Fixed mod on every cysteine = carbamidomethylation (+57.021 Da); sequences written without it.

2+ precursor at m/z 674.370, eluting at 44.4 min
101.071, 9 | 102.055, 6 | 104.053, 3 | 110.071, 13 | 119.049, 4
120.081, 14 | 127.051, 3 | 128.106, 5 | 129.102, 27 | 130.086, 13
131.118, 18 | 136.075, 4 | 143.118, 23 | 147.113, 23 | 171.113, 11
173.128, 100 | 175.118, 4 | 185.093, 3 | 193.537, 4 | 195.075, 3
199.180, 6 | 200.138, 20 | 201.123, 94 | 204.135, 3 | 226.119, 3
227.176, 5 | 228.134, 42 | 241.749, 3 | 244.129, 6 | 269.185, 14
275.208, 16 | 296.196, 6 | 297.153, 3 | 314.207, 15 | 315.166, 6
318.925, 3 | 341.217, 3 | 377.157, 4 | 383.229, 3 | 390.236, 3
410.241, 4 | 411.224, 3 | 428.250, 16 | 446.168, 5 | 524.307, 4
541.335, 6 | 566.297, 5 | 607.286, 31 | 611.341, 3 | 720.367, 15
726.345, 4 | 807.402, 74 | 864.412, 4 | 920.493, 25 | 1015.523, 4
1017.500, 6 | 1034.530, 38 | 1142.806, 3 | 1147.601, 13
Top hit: SLLNISIGCDKK
ID confidence: confident
Elemental formula: C57H102N16O19S; Intensity explained: 81%; Bonds covered: 9 of 11; Protein match: tRNA-2-methylthio-N(6)-dimethylallyladenosine synthase (miaB, P56131); Protein positions: 140-151; Species: Helicobacter pylori; Neutral mass: 1346.725 Da; Order not fixed by the main ion series: S1-L2, G8-C9
Labelled peaks: 147.113 is y1, 275.208 is y2, 390.236 is y3, 607.286 is y5, 720.367 is y6, 807.402 is y7, 920.493 is y8, 1034.530 is y9, 201.123 is b2, 314.207 is b3, 428.250 is b4, 541.335 is b5, 129.102 is y1-H2O, 130.086 is y1-NH3, 1017.500 is y9-NH3, 296.196 is b3-H2O, 410.241 is b4-H2O, 411.224 is b4-NH3, 524.307 is b5-NH3, 611.341 is b6-NH3, 173.128 is a2, 143.118 is IG-CO internal, 171.113 is IG internal, 199.180 is LL-CO internal, 200.138 is LN-CO internal, 227.176 is LL internal, 228.134 is LN internal, 244.129 is DK internal, 297.153 is NIS-H2O internal, 315.166 is NIS internal, 341.217 is LLN internal, 446.168 is IGCD internal

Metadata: Recorded for this sample: organism: Helicobacter pylori. The digest was prepared with trypsin.